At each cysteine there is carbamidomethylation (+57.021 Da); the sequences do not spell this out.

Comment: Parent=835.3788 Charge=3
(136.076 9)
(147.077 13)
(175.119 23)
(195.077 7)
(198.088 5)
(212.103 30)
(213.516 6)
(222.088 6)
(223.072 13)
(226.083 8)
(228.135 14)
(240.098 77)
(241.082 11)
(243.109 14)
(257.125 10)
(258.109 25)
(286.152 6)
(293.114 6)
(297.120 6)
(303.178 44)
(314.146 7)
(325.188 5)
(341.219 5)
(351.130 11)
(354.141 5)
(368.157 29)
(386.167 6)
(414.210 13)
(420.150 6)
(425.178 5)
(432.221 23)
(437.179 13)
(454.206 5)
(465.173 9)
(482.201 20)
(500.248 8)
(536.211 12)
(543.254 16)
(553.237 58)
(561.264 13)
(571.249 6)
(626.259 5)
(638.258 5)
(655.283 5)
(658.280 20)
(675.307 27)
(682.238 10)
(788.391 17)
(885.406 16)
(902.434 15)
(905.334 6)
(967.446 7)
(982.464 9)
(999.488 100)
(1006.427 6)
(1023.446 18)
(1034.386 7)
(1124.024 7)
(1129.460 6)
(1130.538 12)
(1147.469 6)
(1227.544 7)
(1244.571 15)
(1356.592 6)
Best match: EQQNAFYEILNMPNLNEEQR with an aluminium ion in place of three protons (+23.958 Da) (unlocalised), strong, 90%
Precursor neutral mass: 2503.115 Da
Ion assignments: 999.49 is y8; 240.10 is b2-H2O; 553.24 is b5-H2O; 303.18 is y2; 212.10 is internal PN; 368.16 is b3-H2O; 675.31 is y5; 258.11 is b2; 175.12 is y1; 432.22 is y3; 658.28 is y5-NH3; 482.20 is b4-H2O; 788.39 is y6; 543.25 is y4-H2O; 885.41 is y7-NH3; 1244.57 is y10; 902.43 is y7; 243.11 is internal QN; 228.14 is internal LN; 414.21 is y3-H2O; 561.26 is y4; 1130.54 is y9; 241.08 is b2-NH3; 257.13 is internal QQ; 982.46 is y8-NH3; 136.08 is imm Y; 500.25 is y8++; 1034.39 is b8; 1227.54 is y10-NH3; 967.45 is y15++; 314.15 is internal QNA; 1356.59 is b11-H2O; 1129.46 is b9-H2O; 571.25 is b5; 386.17 is b3; 1147.47 is b9; 286.15 is y2-NH3; 341.22 is internal ILN; 325.19 is internal PNL

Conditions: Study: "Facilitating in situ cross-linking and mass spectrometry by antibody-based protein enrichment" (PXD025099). Species of origin: Homo sapiens. Sample conditions: treatment: no cross-linker; extract: anti-CCT antibody immunoprecipitation. Protein cleavage by trypsin. Instrument: Q Exactive HF, HCD.